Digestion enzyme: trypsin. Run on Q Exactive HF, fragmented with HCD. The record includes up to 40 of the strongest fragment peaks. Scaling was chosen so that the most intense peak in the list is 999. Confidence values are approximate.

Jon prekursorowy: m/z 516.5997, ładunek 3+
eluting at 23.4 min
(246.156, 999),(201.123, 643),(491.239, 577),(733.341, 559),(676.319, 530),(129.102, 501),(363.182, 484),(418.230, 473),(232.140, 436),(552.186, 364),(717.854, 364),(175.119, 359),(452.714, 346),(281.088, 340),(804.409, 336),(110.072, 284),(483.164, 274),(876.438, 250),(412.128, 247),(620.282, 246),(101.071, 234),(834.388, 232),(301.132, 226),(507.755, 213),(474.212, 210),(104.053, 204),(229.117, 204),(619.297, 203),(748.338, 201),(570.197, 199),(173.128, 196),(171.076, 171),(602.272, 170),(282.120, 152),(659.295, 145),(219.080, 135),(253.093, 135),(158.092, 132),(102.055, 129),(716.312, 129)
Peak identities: 101.07 [immonium Q]; 102.06 [immonium E]; 158.09 [y1-NH3]; 173.13 [a2]; 175.12 [y1]; 201.12 [b2]; 246.16 [y2]; 602.27 [y5-H2O]; 620.28 [y5]; 717.85 [y12^2]; 748.34 [y6]; 876.44 [y7]
Possible sequences: {"LSEDKVKQC(+57.02)VDAR": "99%"}
Mods: carbamidomethylation on C9; Elemental formula: C63H110N20O23S; Precursor mass error: -0.0 ppm; Bond coverage: 7 of 12; Neutral mass: 1546.777 Da; Stretches of unproven order: E3-V6, C9-D11